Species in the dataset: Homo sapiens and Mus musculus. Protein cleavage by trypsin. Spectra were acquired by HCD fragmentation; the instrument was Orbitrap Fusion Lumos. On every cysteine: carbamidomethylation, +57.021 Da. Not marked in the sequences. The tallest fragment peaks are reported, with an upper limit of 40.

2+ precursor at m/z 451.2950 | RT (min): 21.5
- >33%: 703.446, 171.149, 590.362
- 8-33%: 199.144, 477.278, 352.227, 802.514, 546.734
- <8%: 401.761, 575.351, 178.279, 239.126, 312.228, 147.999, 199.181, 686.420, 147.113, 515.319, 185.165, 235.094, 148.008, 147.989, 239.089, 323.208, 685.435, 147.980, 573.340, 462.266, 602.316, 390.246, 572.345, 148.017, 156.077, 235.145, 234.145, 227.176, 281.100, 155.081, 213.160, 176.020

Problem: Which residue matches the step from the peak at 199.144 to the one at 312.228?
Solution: The two peaks differ by 113.084; this matches leucine or isoleucine (L/I), residue mass 113.084.

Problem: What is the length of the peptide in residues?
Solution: 8 residues long.

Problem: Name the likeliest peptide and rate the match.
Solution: VVLISRSK, 99%

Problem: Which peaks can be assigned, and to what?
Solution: 147.113 -> y1, 234.145 -> y2, 390.246 -> y3, 477.278 -> y4, 590.362 -> y5, 703.446 -> y6, 352.227 -> y6^2+, 802.514 -> y7, 401.761 -> y7^2+, 199.144 -> b2, 312.228 -> b3, 573.340 -> y5-17, 685.435 -> y6-18, 686.420 -> y6-17, 171.149 -> a2, 185.165 -> internal VL-28, 199.181 -> internal LI-28, 213.160 -> internal VL, 227.176 -> internal LI

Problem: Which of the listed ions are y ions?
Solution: y1, y2, y3, y4, y5, y6 and y7.

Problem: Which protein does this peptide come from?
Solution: Very-long-chain 3-oxoacyl-CoA reductase (HSD17B12, Q53GQ0, Homo sapiens), residues 77 to 84.

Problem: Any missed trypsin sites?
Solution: missed=1; after R6.

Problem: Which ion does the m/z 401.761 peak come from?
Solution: m/z 401.761, ion y7^2+, the last 7 residues (VLISRSK), charge 2+.